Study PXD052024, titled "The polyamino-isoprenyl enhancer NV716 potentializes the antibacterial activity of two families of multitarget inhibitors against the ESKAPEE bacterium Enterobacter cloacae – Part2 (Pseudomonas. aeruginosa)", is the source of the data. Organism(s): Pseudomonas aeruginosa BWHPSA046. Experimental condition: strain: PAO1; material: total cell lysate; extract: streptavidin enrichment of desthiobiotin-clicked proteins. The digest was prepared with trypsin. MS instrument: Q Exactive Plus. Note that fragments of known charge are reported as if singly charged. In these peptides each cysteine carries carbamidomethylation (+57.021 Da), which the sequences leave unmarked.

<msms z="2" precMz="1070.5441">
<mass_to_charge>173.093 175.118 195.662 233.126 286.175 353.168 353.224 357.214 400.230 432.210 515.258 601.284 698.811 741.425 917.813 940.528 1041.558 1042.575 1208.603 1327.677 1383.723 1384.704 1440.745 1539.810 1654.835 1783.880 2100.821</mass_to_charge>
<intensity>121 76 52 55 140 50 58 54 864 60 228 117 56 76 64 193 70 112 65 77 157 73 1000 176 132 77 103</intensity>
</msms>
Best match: TALAEDVGGGDLTAQLIDPQR
Confidence: almost certain, 99%
Modifications: none; Formula: C90H150N26O34; Share of listed intensity explained: 81%; Protein match: Nicotinate-nucleotide pyrophosphorylase [carboxylating] (nadC, P30819); Location: 19-39; Observed mass: 2139.074 Da; Order not shown by the fragments: T1-A2, G9-L12, A14-Q15, P19-Q20
Fragment ions:
175.118 y1+
400.230 y3+
515.258 y4+
741.425 y6+
940.528 y8+
1041.558 y9+
1383.723 y13+
1440.745 y14+
1539.810 y15+
1654.835 y16+
1783.880 y17+
173.093 b2+
286.175 b3+
357.214 b4+
601.284 b6+